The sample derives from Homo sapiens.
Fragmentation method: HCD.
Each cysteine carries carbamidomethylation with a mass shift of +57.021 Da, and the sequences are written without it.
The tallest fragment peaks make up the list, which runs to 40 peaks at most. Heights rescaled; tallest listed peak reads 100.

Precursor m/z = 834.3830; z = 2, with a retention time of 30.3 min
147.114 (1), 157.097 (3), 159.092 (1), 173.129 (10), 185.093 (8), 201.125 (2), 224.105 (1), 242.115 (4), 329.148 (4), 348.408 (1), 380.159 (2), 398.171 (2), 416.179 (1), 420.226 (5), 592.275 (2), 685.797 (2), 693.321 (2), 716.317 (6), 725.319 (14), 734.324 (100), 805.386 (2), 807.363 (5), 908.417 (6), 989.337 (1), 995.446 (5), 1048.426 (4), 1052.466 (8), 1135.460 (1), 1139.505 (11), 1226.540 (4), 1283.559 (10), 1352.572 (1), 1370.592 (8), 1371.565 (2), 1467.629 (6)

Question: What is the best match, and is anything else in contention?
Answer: SLPSGSSGSTNTGDSWK
Assignment confidence: secure
Runners-up: none

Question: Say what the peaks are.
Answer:
y1+	147.11
y3+	420.23
y5+	592.28
y6+	693.32
y7+	807.36
y8+	908.42
y9+	995.45
y10+	1052.47
y11+	1139.51
y12+	1226.54
y13+	1283.56
y14+	1370.59
y14++	685.80
y15+	1467.63
y15++	734.32
b2+	201.13
y14-H2O+	1352.57
y15-H2O++	725.32
a2+	173.13
int PS-CO	157.10
int PS	185.09
int PSG-H2O	224.11
int PSG	242.12
int PSGS	329.15
int PSGSS	416.18
Imm-W	159.09

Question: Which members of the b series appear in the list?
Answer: b2.

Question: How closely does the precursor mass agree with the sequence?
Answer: The calculated m/z is 834.3790, so the error is +4.8 ppm.